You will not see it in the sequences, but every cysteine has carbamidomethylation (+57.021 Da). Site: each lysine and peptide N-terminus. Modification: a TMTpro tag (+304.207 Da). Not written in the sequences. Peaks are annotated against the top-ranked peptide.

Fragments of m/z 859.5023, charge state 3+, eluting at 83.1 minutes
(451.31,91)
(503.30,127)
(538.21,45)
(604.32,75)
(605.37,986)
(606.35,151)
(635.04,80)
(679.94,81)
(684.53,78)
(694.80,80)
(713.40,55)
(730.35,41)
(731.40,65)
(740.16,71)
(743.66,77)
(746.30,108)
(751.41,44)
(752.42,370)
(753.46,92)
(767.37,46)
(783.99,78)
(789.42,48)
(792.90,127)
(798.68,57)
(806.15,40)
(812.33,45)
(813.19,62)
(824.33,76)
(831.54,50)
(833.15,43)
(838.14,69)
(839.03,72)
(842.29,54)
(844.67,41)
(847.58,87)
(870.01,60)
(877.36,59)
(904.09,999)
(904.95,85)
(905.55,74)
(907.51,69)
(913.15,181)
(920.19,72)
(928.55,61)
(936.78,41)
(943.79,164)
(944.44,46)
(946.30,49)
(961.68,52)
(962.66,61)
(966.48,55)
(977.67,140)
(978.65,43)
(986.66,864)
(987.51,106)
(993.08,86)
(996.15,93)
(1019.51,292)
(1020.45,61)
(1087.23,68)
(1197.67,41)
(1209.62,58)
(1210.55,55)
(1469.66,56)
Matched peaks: y1 = 451.31, y3 = 605.37, y4 = 752.42, y6 = 966.48, y8 = 1209.62, y18^2+ = 1087.23, b2 = 503.30, b4 = 713.40, b6 = 928.55, b9 = 1197.67, b10^2+ = 635.04, b11^2+ = 684.53, b13^2+ = 806.15, b15^2+ = 913.15, b16^2+ = 986.66, b15-18^2+ = 904.09, b16-18^2+ = 977.67, y5-18 or b14-18^2+ = 847.58, y3 isotope = 606.35, y4 isotope = 753.46, y8 isotope = 1210.55
Peptide matches:
1. VVPINTPTAAVDQTLFPGK (near certain, 99%)
Modified residues: only the fixed ones
Formula: C106[13C]14H196N24[15N]4O33
Error: -0.8 ppm
Backbone bonds with an ion: 11 of 18
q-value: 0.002
From protein: tRNA (34-2'-O)-methyltransferase regulator WDR6 (WDR6, Q9NNW5)
Precursor neutral mass: 2575.485 Da
Order not shown by the fragments: P3-I4, N5-T6, P7-A9, D12-Q13, T14-L15, P17-G18

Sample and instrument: Sample from Homo sapiens. Experimental condition: material: retina (macular punch inferior to fovea); mixed in multiplex: post-mortem interval 12 h and 18 h, 7 donors; fraction: high pH fraction 31% acetonitrile. Protein cleavage by trypsin. Setup: Orbitrap Eclipse, CID. Fragment masses are of low resolution, good to about 0.5 m/z.